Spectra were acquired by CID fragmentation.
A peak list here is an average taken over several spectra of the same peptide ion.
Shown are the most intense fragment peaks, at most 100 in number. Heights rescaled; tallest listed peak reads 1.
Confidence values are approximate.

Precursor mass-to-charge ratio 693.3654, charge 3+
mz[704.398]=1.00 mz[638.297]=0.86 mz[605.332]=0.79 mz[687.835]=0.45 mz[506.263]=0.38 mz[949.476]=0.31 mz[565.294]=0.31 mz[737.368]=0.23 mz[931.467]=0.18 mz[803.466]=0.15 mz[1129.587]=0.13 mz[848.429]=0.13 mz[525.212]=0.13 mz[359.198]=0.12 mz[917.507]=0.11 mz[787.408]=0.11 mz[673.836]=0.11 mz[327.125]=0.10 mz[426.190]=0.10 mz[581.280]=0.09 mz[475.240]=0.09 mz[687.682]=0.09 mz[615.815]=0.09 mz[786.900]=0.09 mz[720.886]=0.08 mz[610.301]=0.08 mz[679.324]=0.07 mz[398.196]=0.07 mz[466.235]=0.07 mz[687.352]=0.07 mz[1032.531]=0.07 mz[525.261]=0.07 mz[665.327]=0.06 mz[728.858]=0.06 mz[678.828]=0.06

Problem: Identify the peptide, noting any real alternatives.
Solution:
1. SYHHIPLTPDNVVVFPSR (confidence 0.99)

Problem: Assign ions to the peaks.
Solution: y6 (704.398), b5 (638.297), y5 (605.332), b12++ (687.835), y4 (506.263), b8 (949.476), y10++ (565.294), b13++ (737.368), b8-H2O (931.467), y7 (803.466), y10 (1129.587), b7 (848.429), b4 (525.212), y3 (359.198), y8 (917.507), b14++ iso1 (787.408), int(PDN) (327.125), int(PDNV) (426.190), b10++ (581.280), b8++ (475.240), precursor-NH3+++ (687.682), y11++ (615.815), b14++ (786.900), y13++ (720.886), a5 (610.301), b12-NH3++ (679.324), b8-H2O++ (466.235), precursor-H2O+++ (687.352), y9 (1032.531), int(PDNVV) (525.261), b13-NH3++ (728.858), b12-H2O++ (678.828)

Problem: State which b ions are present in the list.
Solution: b4, b5, b7, b8, b10, b12, b13 and b14.

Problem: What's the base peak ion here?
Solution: The signal at m/z 704.398 corresponds to y6, namely the last 6 residues (VVFPSR), charge 1+.

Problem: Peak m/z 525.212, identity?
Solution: The peak at m/z 525.212 is assigned to b4, which represents the first 4 residues (SYHH), charge 1+.

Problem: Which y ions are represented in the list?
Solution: y3, y4, y5, y6, y7, y8, y9, y10, y11 and y13.